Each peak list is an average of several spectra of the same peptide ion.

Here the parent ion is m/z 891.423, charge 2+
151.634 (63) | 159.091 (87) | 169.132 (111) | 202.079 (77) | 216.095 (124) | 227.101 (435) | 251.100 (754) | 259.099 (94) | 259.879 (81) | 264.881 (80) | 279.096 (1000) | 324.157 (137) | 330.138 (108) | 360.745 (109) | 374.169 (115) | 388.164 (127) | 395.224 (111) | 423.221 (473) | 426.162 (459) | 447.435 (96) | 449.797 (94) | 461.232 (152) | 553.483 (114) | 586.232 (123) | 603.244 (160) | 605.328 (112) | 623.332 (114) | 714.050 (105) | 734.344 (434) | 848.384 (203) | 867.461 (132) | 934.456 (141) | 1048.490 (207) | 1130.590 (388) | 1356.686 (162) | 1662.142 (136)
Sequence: DYFPEPVTVSWNSGAL
Probability: 90%
Next best: n/a
Chemical formula: C83H116N18O26
Bond coverage: 6 of 15
Residues whose order the peaks leave open: D1-Y2, P4-E5, P6-V7, T8-V9, S10-W11, N12-L16
Fragment assignments:
immonium W 159.091
NS internal 202.079
SGA internal 216.095
PE internal 227.101
a2+ 251.100
NSG internal 259.099
b2+ 279.096
PEP internal 324.157
NSGA internal 330.138
FPE internal 374.169
SWN internal 388.164
PEPV internal 423.221
b3+ 426.162
y5+ 461.232
PEPVTV internal 623.332
y7+ 734.344
b7+ 848.384
y9+ 934.456
b9+ 1048.490
y11+ 1130.590
y13+ 1356.686

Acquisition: How were the ions fragmented? By HCD.